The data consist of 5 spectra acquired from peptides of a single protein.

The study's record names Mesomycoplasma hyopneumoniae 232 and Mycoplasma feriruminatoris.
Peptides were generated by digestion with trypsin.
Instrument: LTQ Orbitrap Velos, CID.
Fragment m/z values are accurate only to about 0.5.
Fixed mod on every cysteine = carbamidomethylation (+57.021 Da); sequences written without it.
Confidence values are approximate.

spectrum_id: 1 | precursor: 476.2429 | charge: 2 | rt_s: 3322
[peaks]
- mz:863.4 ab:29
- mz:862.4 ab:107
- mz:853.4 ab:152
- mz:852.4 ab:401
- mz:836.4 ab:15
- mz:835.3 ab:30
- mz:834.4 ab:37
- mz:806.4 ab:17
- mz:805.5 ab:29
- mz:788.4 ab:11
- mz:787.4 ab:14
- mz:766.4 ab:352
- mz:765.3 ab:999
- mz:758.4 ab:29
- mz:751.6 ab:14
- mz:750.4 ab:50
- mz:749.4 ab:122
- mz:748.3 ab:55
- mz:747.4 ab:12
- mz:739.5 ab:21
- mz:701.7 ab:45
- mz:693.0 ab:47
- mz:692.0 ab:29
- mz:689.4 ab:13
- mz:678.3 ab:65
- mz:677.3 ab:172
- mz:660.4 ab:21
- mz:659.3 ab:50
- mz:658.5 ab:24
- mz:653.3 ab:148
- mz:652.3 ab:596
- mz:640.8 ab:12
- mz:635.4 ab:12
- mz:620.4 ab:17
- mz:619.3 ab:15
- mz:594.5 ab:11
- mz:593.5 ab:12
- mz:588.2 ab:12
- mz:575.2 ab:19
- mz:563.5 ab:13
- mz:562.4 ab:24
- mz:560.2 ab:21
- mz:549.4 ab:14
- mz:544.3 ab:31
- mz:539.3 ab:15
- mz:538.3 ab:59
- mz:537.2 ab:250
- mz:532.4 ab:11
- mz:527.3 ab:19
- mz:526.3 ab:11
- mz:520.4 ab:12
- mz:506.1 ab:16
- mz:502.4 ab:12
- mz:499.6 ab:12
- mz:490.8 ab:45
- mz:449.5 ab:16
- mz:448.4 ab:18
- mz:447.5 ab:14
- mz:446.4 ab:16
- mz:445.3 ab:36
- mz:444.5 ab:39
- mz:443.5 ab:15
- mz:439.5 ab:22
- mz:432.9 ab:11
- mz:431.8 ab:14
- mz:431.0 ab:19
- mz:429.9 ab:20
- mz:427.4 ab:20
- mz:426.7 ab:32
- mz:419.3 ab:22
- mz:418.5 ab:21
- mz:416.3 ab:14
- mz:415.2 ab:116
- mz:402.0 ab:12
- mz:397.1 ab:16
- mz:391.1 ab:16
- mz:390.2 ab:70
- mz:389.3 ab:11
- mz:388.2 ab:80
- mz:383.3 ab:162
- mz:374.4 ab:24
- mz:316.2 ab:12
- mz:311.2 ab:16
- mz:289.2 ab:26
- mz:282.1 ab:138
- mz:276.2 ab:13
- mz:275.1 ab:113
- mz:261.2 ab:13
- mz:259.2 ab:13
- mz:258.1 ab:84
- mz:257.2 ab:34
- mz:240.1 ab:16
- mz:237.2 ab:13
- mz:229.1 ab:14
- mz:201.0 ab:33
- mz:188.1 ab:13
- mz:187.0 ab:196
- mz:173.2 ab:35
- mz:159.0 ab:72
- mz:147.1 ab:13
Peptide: VSLDFDQK (prob. 99%)
Fragment assignments:
159.0,a2
187.0,b2
257.2,y2-18
258.1,y2-17
275.1,y2
282.1,b3-18
383.3,y6(2+)
390.2,y3
391.1,y3 iso1
415.2,b4
416.3,b4 iso1
426.7,y7(2+)
537.2,y4
538.3,y4 iso1
544.3,b5-18
562.4,b5
652.3,y5
653.3,y5 iso1
659.3,b6-18
660.4,b6-18 iso1
677.3,b6
678.3,b6 iso1
748.3,y6-17
765.3,y6
766.4,y6 iso1
805.5,b7
806.4,b7 iso1
834.4,y7-18
852.4,y7
853.4,y7 iso1

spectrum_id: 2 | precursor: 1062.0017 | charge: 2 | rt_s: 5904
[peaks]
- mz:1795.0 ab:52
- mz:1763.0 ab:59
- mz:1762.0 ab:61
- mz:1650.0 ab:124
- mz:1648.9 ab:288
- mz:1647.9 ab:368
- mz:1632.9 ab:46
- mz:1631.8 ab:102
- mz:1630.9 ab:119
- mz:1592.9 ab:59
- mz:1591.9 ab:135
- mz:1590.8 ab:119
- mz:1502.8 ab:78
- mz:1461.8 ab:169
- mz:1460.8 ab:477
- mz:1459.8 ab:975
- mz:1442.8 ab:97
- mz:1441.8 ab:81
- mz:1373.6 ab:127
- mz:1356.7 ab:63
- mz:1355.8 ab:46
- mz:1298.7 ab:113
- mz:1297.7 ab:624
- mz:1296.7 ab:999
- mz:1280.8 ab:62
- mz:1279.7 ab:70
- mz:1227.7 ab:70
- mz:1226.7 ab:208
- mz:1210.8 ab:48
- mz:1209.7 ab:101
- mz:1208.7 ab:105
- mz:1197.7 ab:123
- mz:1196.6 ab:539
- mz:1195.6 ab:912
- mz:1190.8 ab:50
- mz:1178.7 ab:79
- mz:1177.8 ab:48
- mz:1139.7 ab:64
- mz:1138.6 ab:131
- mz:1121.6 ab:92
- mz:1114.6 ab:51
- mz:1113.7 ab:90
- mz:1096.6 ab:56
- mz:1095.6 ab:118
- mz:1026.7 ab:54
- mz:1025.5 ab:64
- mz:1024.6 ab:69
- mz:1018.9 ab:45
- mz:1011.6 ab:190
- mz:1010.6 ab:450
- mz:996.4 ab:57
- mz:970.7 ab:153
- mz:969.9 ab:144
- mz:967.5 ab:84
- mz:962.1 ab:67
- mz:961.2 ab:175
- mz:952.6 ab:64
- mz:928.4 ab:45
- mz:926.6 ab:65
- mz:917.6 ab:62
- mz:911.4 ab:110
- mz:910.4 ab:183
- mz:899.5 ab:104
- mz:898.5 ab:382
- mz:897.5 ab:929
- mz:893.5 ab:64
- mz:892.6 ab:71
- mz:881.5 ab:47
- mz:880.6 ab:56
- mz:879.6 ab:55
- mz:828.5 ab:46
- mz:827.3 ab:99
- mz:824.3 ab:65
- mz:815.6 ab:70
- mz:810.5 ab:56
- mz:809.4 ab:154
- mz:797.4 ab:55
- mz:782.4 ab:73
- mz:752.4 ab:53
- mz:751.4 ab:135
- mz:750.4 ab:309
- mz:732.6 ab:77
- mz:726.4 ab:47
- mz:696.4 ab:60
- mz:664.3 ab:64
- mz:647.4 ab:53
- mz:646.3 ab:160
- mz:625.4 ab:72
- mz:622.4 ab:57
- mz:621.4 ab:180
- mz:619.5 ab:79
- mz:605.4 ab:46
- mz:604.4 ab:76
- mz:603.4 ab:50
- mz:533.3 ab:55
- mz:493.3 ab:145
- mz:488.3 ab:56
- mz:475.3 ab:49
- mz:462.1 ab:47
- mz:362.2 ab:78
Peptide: LASGFGMYTGQIFEQMTNK (prob. 99%)
Fragment assignments:
362.2,y3
475.3,y4-18
493.3,y4
533.3,b6
603.4,y5-18
604.4,y5-17
621.4,y5
622.4,y5 iso1
646.3,b7-18
664.3,b7
750.4,y6
751.4,y6 iso1
809.4,b8-18
810.5,b8-18 iso1
827.3,b8
828.5,b8 iso1
897.5,y7
898.5,y7 iso1
910.4,b9-18
911.4,b9-18 iso1
926.6,y16(2+)
928.4,b9
961.2,y17-18(2+)
967.5,b10-18
969.9,y17(2+)
1010.6,y8
1011.6,y8 iso1
1095.6,b11-18
1113.7,b11
1114.6,b11 iso1
1121.6,y9-17
1138.6,y9
1139.7,y9 iso1
1195.6,y10
1196.6,y10 iso1
1208.7,b12-18
1226.7,b12
1227.7,b12 iso1
1279.7,y11-17
1280.8,y11-17 iso1
1296.7,y11
1297.7,y11 iso1
1355.8,b13-18
1356.7,b13-17
1441.8,y12-18
1442.8,y12-17
1459.8,y12
1460.8,y12 iso1
1502.8,b14
1590.8,y13
1591.9,y13 iso1
1630.9,b15
1631.8,b15 iso1
1647.9,y14
1648.9,y14 iso1
1762.0,b16
1763.0,b16 iso1
1795.0,y15

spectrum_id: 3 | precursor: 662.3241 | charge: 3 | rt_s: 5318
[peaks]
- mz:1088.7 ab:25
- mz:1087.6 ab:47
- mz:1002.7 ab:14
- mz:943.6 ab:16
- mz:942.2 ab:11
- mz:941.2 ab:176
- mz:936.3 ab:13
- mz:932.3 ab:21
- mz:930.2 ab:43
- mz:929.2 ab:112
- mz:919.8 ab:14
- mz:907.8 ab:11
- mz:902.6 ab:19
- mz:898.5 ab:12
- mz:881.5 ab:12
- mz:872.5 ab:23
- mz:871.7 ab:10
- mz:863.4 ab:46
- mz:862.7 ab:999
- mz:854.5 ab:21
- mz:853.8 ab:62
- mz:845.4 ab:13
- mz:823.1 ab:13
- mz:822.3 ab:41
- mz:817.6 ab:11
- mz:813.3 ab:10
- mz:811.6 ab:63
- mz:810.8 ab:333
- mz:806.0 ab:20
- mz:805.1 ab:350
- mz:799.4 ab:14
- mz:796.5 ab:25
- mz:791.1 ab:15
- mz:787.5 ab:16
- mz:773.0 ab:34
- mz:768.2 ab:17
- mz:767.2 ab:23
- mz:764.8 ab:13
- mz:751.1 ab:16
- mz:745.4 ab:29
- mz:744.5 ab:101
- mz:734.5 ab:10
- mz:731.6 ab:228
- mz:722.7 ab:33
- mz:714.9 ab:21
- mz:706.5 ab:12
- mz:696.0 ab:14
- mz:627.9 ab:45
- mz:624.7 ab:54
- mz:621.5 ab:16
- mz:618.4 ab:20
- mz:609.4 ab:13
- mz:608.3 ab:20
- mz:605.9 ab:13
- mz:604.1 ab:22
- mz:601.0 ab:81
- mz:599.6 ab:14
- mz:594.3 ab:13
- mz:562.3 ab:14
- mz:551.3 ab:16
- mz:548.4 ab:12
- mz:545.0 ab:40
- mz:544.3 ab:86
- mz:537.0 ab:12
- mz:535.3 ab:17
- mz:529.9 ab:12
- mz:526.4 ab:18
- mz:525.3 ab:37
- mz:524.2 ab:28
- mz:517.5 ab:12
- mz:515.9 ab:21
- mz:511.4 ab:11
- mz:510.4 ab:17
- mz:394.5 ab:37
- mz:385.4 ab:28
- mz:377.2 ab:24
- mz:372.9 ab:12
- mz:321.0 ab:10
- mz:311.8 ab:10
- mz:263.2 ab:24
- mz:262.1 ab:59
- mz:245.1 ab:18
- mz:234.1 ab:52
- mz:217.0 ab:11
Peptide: NFDFFNIGSAQPHSYIK (prob. 99%)
Fragment assignments:
234.1,a2
262.1,b2
377.2,b3
515.9,y9(2+)
524.2,b4
544.3,y10(2+)
601.0,y11(2+)
731.6,y13(2+)
744.5,y6
745.4,y6 iso1
773.0,b14-18(2+)
805.1,y14(2+)
862.7,y15(2+)
872.5,y7
1087.6,y10
1088.7,y10 iso1

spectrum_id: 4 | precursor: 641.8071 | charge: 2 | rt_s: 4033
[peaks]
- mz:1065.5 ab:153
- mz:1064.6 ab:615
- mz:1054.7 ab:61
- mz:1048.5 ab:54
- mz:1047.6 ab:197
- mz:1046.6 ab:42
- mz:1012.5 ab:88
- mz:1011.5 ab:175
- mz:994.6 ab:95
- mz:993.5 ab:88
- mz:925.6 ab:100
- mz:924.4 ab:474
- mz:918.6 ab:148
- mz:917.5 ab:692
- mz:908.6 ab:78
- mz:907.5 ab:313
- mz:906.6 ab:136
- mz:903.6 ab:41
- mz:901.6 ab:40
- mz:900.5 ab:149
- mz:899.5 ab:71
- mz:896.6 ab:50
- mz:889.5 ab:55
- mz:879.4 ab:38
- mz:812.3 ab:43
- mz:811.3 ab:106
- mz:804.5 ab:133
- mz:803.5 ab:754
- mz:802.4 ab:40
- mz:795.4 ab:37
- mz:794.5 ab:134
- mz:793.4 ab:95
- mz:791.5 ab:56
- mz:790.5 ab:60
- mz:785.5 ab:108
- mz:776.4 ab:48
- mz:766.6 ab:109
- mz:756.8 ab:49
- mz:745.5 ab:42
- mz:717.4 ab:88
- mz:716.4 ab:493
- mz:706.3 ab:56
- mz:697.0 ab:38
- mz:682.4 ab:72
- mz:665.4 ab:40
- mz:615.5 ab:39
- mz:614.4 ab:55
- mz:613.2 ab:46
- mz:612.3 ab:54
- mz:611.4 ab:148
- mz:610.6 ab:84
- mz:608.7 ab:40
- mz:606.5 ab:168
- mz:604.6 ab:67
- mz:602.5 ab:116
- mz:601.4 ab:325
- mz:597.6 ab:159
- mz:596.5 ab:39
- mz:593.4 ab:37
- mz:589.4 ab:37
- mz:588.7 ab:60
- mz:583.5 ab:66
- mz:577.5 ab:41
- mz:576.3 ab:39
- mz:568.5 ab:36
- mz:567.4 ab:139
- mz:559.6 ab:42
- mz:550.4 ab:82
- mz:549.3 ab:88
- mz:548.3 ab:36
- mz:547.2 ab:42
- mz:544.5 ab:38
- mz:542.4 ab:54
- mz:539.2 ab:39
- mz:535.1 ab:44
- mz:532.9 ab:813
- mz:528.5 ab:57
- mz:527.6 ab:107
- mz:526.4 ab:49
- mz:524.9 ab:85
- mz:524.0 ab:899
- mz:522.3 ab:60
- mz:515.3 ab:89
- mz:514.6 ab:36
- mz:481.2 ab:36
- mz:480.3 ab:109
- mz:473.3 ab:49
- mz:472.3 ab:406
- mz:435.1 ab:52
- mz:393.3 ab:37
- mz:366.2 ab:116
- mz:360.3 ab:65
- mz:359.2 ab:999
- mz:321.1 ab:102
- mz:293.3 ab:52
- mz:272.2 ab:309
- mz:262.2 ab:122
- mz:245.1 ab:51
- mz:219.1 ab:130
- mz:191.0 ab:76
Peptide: AFFNSDEISPR (prob. 99%)
Fragment assignments:
219.1,b2
272.2,y2
359.2,y3
360.3,y3 iso1
366.2,b3
472.3,y4
473.3,y4 iso1
480.3,b4
481.2,b4 iso1
532.9,y9(2+)
549.3,b5-18
567.4,b5
568.5,b5 iso1
601.4,y5
602.5,y5 iso1
606.5,y10(2+)
665.4,b6-17
682.4,b6
716.4,y6
717.4,y6 iso1
785.5,y7-18
793.4,b7-18
803.5,y7
804.5,y7 iso1
811.3,b7
812.3,b7 iso1
899.5,y8-18
900.5,y8-17
901.6,y8-17 iso1
917.5,y8
918.6,y8 iso1
924.4,b8
925.6,b8 iso1
993.5,b9-18
1011.5,b9
1012.5,b9 iso1
1046.6,y9-18
1064.6,y9
1065.5,y9 iso1

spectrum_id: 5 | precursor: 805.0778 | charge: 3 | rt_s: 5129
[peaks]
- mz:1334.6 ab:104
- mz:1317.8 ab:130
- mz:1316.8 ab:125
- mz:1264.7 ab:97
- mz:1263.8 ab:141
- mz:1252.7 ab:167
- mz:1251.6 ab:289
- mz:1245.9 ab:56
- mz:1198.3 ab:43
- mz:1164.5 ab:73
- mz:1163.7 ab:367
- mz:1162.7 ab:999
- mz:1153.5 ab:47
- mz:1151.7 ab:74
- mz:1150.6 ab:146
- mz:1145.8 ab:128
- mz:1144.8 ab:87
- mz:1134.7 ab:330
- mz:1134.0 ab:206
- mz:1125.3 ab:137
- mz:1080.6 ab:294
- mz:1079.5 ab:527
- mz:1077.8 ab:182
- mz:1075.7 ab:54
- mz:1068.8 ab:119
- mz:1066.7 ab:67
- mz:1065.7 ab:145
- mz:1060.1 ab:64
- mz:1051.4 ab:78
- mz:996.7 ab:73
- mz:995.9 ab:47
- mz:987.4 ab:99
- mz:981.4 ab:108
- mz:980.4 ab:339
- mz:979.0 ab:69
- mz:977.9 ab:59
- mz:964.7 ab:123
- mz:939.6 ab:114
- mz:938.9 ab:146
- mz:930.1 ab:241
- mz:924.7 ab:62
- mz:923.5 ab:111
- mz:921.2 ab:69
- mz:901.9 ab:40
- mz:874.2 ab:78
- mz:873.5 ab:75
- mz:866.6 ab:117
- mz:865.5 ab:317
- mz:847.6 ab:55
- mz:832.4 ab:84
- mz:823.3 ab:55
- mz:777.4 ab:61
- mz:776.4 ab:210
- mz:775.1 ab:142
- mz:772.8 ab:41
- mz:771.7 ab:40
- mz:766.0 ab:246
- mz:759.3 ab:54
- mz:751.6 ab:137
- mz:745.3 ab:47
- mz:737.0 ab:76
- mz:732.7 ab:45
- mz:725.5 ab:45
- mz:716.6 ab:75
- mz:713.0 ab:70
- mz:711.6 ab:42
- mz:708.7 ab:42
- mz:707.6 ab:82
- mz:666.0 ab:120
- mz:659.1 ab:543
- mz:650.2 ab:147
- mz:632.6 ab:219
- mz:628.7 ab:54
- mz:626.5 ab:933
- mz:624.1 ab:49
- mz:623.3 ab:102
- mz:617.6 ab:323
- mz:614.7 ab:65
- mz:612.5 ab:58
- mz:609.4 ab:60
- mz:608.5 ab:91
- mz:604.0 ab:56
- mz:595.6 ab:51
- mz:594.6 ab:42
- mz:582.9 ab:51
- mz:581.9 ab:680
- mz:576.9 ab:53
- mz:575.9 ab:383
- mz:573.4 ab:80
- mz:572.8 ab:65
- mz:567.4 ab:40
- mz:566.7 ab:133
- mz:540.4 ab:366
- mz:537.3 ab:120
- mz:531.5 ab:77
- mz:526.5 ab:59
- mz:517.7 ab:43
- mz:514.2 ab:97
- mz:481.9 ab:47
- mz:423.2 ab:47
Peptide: NRQDFDFGVATPTVNTLNYIK (prob. 99%)
Fragment assignments:
423.2,y3
514.2,b4
537.3,y4
540.4,b9(2+)
575.9,b10(2+)
581.9,y10(2+)
617.6,b11-18(2+)
626.5,b11(2+)
632.6,y11(2+)
659.1,y12-18(2+)
666.0,b12-18(2+)
725.5,b13(2+)
751.6,y6
766.0,b14-18(2+)
775.1,b14(2+)
776.4,b6
777.4,b6 iso1
847.6,y7-18
865.5,y7
866.6,y7 iso1
923.5,b7
930.1,b17-18(2+)
938.9,b17(2+)
964.7,y8
980.4,b8
981.4,b8 iso1
1065.7,y9
1066.7,y9 iso1
1077.8,b19(2+)
1079.5,b9
1080.6,b9 iso1
1125.3,b20-18(2+)
1134.0,b20(2+)
1150.6,b10
1151.7,b10 iso1
1162.7,y10
1163.7,y10 iso1
1251.6,b11
1252.7,b11 iso1
1263.8,y11
1264.7,y11 iso1

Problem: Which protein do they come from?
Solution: Solute-binding protein family 5 domain-containing protein (mhp164, Q601N8, Mesomycoplasma hyopneumoniae).

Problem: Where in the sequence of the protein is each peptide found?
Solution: NRQDFDFGVATPTVNTLNYIK (31-51), VSLDFDQK (238-245), LASGFGMYTGQIFEQMTNK (264-282), NFDFFNIGSAQPHSYIK (681-697), AFFNSDEISPR (698-708).

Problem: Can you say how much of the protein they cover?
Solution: Residues covered: 76; residues in the protein: 892; coverage: 9%.